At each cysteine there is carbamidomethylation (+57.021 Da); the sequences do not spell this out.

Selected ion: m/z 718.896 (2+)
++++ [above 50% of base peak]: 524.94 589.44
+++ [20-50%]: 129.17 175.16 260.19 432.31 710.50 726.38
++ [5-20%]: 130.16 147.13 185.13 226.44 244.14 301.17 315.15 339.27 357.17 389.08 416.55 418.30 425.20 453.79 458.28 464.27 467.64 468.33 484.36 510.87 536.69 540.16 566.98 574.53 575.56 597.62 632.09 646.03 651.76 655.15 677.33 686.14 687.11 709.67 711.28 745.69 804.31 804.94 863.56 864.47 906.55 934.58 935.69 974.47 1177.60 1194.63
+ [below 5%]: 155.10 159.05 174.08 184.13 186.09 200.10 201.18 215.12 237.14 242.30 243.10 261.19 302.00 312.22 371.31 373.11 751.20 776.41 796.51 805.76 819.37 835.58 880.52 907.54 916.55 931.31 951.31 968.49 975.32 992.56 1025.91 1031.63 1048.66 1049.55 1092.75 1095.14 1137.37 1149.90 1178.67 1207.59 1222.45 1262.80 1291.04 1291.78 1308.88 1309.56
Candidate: VIRDIEHANELK
Confidence: secure
Modified residues: none
Elemental formula: C62H105N19O20
Backbone bonds with an ion: 7 of 11
Source protein: Large ribosomal subunit protein bL9 (rplI, A0R7F6)
Observed mass: 1435.777 Da
Residues whose order the peaks leave open: V1-D4, I5-E6
Explained peaks:
129.17: y1-H2O
147.13: y1
185.13: a2
260.19: y2
371.31: y3-H2O
432.31: b7++
484.36: b4
524.94: b9++
589.44: b10++
646.03: b11++
726.38: b6
863.56: b7
864.47: b7 13C
906.55: a8
916.55: b8-H2O
934.58: b8
935.69: b8 13C
1031.63: b9-NH3
1048.66: b9
1177.60: b10
1178.67: b10 13C
1207.59: y10-NH3

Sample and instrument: The material is from Mycolicibacterium smegmatis. Experimental condition: material: whole cells; medium: Middlebrook 7H9; time: mid-exponential phase (OD600 0.8); genotype: wild type. Digested with trypsin. Measurements were performed with Orbitrap Fusion as the instrument. Fragment m/z values are accurate only to about 0.5.